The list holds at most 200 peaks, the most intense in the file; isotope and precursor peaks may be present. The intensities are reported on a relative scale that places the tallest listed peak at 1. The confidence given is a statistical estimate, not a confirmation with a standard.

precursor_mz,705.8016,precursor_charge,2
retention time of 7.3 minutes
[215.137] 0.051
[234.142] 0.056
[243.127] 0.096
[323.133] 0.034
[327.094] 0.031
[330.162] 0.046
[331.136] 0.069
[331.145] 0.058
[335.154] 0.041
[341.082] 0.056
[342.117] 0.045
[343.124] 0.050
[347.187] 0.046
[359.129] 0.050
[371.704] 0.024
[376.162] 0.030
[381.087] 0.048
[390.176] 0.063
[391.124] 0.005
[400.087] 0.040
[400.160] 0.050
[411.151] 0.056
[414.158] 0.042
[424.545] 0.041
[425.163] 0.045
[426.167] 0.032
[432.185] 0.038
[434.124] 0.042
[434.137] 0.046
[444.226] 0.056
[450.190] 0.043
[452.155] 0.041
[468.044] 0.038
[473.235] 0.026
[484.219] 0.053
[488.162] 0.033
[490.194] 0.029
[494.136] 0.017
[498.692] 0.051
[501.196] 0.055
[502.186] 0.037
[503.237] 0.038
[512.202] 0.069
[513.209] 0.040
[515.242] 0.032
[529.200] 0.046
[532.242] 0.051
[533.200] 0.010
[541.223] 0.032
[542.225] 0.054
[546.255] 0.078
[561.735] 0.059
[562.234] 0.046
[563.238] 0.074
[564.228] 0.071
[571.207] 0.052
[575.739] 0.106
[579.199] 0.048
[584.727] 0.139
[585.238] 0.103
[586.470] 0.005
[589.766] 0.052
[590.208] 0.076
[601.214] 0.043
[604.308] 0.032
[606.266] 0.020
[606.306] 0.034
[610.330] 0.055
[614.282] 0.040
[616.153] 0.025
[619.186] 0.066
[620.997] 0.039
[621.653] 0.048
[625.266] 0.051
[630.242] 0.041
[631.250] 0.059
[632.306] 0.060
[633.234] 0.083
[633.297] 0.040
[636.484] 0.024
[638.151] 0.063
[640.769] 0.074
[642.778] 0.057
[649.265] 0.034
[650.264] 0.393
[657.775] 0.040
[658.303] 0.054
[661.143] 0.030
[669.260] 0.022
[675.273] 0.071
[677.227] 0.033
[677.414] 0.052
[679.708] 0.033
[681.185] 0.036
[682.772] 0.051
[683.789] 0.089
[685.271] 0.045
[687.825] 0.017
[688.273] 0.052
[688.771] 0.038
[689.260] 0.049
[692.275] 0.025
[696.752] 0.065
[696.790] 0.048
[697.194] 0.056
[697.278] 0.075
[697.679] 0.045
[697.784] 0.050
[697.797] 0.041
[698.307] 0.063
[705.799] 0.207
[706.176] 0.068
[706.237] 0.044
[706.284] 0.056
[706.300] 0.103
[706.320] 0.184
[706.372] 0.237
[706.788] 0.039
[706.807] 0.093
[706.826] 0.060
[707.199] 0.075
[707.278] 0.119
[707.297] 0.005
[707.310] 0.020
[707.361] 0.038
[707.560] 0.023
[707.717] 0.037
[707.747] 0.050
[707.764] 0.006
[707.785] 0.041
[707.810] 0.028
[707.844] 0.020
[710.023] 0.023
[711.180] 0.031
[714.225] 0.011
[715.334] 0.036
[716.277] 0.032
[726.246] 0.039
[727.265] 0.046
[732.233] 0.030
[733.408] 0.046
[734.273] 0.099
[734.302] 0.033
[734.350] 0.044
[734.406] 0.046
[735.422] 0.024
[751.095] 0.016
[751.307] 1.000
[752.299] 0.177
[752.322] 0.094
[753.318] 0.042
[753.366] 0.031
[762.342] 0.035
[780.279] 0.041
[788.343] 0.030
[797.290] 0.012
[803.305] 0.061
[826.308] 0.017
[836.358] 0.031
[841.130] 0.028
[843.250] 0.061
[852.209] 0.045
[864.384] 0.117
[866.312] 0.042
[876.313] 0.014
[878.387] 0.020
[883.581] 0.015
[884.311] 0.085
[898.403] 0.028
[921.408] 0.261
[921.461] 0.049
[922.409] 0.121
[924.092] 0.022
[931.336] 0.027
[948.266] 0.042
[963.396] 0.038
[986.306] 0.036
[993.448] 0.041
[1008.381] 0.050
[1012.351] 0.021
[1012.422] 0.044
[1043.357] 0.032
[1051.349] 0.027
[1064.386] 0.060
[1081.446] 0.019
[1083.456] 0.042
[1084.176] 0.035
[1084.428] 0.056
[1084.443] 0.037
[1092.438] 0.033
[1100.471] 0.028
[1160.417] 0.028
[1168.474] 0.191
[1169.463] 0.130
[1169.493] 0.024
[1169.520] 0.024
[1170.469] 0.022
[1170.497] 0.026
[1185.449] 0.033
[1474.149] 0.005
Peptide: LESC(+57.02)GITSNNC(+57.02)R
P(correct): 0.99
Mods: carbamidomethylation on C4 and carbamidomethylation on C11
Chemical formula: C53H91N19O22S2
Error: -10.0 ppm
Matched intensity: 28%
Cleavages seen: 9 of 11
Order not fixed by the main ion series: C11-R12
Assigned peaks:
215.137,a2
330.162,b3
335.154,y2
376.162,y6^2+
432.185,internal-C(+57.02)GIT
490.194,b4
529.200,b5-H2O
541.223,y9^2+
563.238,y4
575.739,y10-H2O^2+
633.234,y5-NH3
649.265,y11^2+
650.264,y5
696.790,precursor-H2O^2+
697.278,precursor-NH3^2+
697.784,precursor-NH3^2+ isotope
705.799,precursor^2+
734.273,y6-NH3
751.307,y6
864.384,y7
921.408,y8
922.409,y8 isotope
1081.446,y9
1168.474,y10

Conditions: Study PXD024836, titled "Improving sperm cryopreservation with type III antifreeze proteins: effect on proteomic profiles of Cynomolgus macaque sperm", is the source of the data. The sample: organism: Macaca fascicularis; material: sperm. Digest: trypsin. The experiment used timsTOF Pro as its mass spectrometer.